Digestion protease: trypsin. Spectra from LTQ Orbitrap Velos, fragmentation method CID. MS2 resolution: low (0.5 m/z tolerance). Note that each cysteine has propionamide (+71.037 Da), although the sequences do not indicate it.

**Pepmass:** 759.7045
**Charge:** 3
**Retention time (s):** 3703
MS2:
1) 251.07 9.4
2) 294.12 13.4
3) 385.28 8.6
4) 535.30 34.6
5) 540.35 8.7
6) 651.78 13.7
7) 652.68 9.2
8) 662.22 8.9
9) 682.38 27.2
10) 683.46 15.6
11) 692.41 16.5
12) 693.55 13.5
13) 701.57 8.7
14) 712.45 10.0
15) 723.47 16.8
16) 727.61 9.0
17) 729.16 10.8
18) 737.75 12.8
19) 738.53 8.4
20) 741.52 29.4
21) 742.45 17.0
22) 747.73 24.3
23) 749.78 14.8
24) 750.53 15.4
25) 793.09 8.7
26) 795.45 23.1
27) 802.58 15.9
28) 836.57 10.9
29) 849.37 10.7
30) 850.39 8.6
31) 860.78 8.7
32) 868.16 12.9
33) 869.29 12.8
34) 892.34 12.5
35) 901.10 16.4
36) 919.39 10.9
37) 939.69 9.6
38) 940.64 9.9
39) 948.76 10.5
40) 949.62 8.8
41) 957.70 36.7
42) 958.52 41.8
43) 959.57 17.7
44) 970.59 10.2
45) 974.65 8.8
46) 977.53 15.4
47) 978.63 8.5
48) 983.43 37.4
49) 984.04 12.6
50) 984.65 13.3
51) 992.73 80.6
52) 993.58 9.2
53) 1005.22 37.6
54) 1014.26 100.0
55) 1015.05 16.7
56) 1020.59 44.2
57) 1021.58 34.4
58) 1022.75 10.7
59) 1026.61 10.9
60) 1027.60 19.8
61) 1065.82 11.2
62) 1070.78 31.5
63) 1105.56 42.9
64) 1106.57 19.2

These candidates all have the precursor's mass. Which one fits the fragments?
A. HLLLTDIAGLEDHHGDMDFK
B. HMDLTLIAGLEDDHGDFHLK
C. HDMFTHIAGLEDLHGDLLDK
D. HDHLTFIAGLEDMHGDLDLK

Answer: A

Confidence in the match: secure, 99%
Peak assignments: [(1014.26, "y18²⁺"), (992.73, "b18²⁺"), (983.43, "b18-H2O²⁺"), (957.70, "y17²⁺"), (1070.78, "y19²⁺"), (901.10, "y16²⁺"), (294.12, "y2"), (849.37, "y7"), (712.45, "y6"), (251.07, "b2"), (540.35, "y4"), (793.09, "y14²⁺")]